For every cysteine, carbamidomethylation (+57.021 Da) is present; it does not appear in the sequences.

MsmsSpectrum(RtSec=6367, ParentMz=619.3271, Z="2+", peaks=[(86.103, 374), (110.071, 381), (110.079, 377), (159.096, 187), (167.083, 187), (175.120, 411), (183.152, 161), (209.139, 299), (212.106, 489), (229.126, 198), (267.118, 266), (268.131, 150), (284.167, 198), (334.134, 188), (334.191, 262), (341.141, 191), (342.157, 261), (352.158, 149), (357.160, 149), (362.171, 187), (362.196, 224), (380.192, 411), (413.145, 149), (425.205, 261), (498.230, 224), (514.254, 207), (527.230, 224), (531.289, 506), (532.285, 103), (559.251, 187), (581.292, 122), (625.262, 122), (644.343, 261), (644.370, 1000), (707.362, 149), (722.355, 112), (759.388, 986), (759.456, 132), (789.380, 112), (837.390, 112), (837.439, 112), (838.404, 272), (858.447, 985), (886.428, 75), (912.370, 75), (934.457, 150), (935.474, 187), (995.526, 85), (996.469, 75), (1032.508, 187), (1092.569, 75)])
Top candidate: EIHVDLPTSAR (confident, 99%)
Elemental formula: C53H88N16O18
Precursor mass error: -5.3 ppm
Cleavages seen: 6 of 10
Observed mass: 1236.640 Da
Interpreted peaks: 644.370 y(6); 759.388 y(7); 531.289 y(5); 175.120 y(1); 380.192 b(3); 110.071 immonium H; 514.254 y(5)-17; 229.126 y(2)-17; 352.158 internal HVD; 707.362 b(6); 532.285 b(10)(2+); 995.526 y(9)

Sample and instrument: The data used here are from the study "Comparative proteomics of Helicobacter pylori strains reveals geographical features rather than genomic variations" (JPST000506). Conditions of this sample: organism: Helicobacter pylori. The sample was digested using trypsin.